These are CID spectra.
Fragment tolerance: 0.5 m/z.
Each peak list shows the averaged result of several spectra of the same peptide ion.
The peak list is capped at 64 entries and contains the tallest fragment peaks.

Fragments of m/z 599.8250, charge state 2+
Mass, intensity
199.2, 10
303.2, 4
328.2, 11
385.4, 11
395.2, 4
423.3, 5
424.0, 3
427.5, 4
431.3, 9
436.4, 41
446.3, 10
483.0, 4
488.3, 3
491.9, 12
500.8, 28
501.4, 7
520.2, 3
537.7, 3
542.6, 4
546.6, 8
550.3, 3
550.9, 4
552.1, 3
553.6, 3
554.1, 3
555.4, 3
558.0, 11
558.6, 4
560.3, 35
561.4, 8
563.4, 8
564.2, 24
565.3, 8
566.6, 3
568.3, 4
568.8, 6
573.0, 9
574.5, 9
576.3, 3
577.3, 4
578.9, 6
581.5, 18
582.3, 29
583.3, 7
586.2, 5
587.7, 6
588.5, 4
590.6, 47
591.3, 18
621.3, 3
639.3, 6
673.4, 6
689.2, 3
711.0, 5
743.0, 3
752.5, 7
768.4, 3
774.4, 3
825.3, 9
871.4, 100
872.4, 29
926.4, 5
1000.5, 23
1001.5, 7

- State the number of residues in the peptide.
  Its length is 10 residues.

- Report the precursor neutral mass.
  Take the m/z, subtract 1.00728, multiply what remains by 2, and you get 1197.635 Da.

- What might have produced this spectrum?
    VVEPTIEQQR | 99%

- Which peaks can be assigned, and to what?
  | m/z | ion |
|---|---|
| 199.2 | b2 |
| 303.2 | y2 |
| 328.2 | b3 |
| 431.3 | y3 |
| 436.4 | y7^2 |
| 491.9 | y8-18^2 |
| 500.8 | y8^2 |
| 550.3 | y9^2 |
| 560.3 | y4 |
| 561.4 | y4+i |
| 590.6 | precursor-18^2 |
| 621.3 | b6-18 |
| 639.3 | b6 |
| 673.4 | y5 |
| 768.4 | b7 |
| 774.4 | y6 |
| 871.4 | y7 |
| 872.4 | y7+i |
| 1000.5 | y8 |
| 1001.5 | y8+i |

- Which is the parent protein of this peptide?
  Class E vacuolar protein-sorting machinery protein hse1 (hse1, O74749), residues 272 to 281.

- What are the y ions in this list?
  y2, y3, y4, y5, y6, y7, y8 and y9.

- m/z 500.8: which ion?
  m/z 500.8 represents y8^2, namely the last 8 residues (EPTIEQQR), charge 2+.

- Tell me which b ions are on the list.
  b2, b3, b6 and b7.